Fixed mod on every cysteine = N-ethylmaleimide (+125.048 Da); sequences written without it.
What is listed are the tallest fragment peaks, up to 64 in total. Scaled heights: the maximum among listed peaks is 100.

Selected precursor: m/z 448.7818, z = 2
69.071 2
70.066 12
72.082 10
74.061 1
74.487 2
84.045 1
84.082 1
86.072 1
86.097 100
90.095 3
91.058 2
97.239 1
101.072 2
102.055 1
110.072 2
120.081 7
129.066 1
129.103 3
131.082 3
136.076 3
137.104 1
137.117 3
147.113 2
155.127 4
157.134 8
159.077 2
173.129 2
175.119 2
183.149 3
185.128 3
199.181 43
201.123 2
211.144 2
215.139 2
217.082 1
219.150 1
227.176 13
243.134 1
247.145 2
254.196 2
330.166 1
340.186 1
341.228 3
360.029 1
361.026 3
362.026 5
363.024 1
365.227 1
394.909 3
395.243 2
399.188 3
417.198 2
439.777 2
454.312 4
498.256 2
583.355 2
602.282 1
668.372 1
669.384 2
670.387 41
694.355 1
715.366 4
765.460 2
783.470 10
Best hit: ILSELSVK[Label:13C(6)15N(2)]
Conf.: 0.99
Theoretical neutral mass: 895.5470 Da
Mass error: +2.3 ppm
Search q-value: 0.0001
Protein: Protein ultraspiracle (usp, P20153)
Organism: Drosophila melanogaster
Peak identities: 155.127: y1 | 254.196: y2 | 341.228: y3 | 454.312: y4 | 583.355: y5 | 670.387: y6 | 783.470: y7 | 227.176: b2 | 137.117: y1-H2O | 765.460: y7-H2O | 199.181: a2 | 439.777: parent-H2O++ | 173.129: int. LS-CO | 201.123: int. LS | 215.139: int. EL-CO | 217.082: int. SE | 243.134: int. EL | 330.166: int. LSE | 417.198: int. SELS | 72.082: imm V | 84.045: imm E-H2O | 86.097: imm L/I | 102.055: imm E

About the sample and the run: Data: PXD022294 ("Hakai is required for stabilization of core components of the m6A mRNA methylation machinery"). The origin of the sample is Drosophila melanogaster. Conditions of this sample: strain: S2R+; material: cells; silac mix: Hakai knockdown (heavy) vs lacZ control knockdown (light), forward. The sample was digested using trypsin. These are HCD spectra acquired on Q Exactive Plus.